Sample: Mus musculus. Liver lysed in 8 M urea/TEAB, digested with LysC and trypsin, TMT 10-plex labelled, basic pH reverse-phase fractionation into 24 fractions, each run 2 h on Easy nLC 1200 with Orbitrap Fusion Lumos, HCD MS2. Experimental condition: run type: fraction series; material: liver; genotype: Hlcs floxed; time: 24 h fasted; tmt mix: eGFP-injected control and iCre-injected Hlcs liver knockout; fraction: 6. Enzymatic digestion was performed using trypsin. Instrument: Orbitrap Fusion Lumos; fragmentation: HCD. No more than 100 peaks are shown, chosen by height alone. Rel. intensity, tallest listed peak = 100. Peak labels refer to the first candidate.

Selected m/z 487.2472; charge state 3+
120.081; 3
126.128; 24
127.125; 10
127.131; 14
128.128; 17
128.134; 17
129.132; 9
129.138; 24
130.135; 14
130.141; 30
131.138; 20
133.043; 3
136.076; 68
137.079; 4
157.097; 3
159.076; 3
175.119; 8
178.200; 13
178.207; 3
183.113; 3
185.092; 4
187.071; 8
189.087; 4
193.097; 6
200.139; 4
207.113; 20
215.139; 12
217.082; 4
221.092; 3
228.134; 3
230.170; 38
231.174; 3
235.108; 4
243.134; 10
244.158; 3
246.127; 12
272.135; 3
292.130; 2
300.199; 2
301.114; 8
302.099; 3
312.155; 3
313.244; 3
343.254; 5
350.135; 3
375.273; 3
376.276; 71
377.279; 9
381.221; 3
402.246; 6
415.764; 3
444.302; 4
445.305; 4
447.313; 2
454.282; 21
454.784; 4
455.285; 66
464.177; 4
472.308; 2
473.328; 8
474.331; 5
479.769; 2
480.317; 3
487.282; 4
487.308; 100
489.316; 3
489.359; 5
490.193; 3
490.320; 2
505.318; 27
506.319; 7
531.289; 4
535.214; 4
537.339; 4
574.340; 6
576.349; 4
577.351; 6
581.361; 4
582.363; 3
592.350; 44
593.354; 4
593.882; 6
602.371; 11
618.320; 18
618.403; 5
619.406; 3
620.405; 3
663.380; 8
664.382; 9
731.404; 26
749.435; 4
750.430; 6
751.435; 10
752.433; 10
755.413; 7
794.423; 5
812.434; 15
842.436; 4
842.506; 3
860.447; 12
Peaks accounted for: 126.128: tag reporter; 127.125: tag reporter; 127.131: tag reporter; 128.128: tag reporter; 128.134: tag reporter; 129.132: tag reporter; 129.138: tag reporter; 130.135: tag reporter; 130.141: tag reporter; 131.138: tag reporter; 136.076: imm(Y); 137.079: imm(Y) M+1; 207.113: a2; 230.170: whole tag; 231.174: whole tag M+1; 235.108: b2; 244.158: y2-18^2; 292.130: b3; 301.114: GEN internal; 350.135: YGE internal; 376.276: y1; 377.279: y1 M+1; 464.177: YGEN internal; 487.308: y2-18; 505.318: y2; 506.319: y2 M+1; 535.214: b5; 574.340: y3-18; 592.350: y3; 593.354: y3 M+1; 755.413: y4; 794.423: y5-18; 812.434: y5
Candidate: AYGENIGYSEK[TMT6plex] (confident)
PTMs: a TMT 6/10/11-plex tag on K11 | Molecular formula: C62[13C]4H99N14[15N]O22 | Explained intensity: 59% | Observed mass: 1458.720 Da | Order taken from the database: A1-Y2, E4-N5